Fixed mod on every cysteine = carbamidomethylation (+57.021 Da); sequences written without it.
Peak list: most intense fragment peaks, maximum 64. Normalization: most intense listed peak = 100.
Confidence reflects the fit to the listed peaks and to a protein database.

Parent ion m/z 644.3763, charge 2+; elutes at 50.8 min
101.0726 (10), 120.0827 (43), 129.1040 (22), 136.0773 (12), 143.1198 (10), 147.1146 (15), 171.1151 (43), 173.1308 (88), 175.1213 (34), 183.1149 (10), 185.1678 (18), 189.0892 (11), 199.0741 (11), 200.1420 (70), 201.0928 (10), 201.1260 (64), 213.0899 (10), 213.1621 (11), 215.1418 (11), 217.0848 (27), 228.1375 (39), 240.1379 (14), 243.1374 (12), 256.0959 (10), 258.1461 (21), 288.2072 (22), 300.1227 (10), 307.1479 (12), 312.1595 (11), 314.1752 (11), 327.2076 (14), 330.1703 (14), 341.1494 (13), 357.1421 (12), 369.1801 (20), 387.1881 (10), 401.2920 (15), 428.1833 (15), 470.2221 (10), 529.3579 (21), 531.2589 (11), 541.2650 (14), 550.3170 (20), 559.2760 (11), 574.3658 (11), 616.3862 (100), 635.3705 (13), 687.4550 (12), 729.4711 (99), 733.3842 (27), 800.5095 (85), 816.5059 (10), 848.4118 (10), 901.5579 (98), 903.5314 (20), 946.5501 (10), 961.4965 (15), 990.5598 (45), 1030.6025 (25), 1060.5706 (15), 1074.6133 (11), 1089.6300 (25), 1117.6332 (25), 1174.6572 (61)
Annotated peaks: 175.1213 = y1 +R, 288.2072 = y2 +I, 401.2920 = y3 +I, 529.3579 = y4 +Q, 616.3862 = y5 +S, 729.4711 = y6 +L, 800.5095 = y7 +A, 901.5579 = y8 +T, 1030.6025 = y9 +E, 1117.6332 = y10 +S, 1174.6572 = y11 +G, 171.1151 = b2 +IG, 258.1461 = b3 +S, 387.1881 = b4 +E, 559.2760 = b6 +TA, 550.3170 = y10-H2O^2+, 240.1379 = b3-H2O, 369.1801 = b4-H2O, 541.2650 = b6-H2O, 143.1198 = a2, 635.3705 = precursor-H2O^2+, 173.1308 = internal LS-CO, 183.1149 = internal LS-H2O, 189.0892 = internal SE-CO, 199.0741 = internal SE-H2O, 201.1260 = internal LS, 217.0848 = internal SE, 101.0726 = imm. Q
Best match: IGSETALSQIIR
Confidence: very high
Not ruled out: none in contention
Chemical formula: C55H98N16O19
Monoisotopic mass: 1286.7194 Da
Explained intensity: 61%
Bonds covered: 11 of 11
Taxon: Carnobacterium maltaromaticum
Neutral mass: 1286.738 Da
Residues the ladder does not order: none

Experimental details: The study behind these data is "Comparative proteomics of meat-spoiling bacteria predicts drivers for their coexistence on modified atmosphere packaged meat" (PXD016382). Sample details: material: bacterial cells; medium: meat simulation medium; time: exponential growth phase. enzyme=trypsin. For these measurements the instrument was Q Exactive HF-X and fragmentation was done by HCD.